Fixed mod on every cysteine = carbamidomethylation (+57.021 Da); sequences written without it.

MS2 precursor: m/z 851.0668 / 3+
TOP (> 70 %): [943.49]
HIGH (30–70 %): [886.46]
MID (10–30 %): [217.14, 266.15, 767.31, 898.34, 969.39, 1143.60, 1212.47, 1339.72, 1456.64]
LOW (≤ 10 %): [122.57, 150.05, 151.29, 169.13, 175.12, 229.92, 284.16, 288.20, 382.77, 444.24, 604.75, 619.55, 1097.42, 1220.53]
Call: NHNSDQAMAQDPVSLGPEVVEASR (0.90)
Modified residues: none; Mass error: +0.7 ppm; Bond coverage: 8 of 23; Species: Trichoplusia ni
Explained peaks: 175.12 (y1) | 886.46 (y8) | 943.49 (y9) | 1143.60 (y11) | 1339.72 (y13) | 767.31 (b7) | 898.34 (b8) | 969.39 (b9) | 1212.47 (b11) | 122.57 (y2-H2O++) | 266.15 (internal PVS-H2O) | 284.16 (internal PVS)

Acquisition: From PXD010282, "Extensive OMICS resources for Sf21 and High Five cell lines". The study covers Spodoptera frugiperda and Trichoplusia ni. Sample details: strain: High Five; material: cells; extract: tryptic peptides, high pH reversed-phase prefractionated; method: MaxQuant Andromeda peak list, HCD FTMS. Peptides were produced with trypsin as the protease. The peak lists were processed by MaxQuant, which moves fragments of known charge to their 1+ m/z.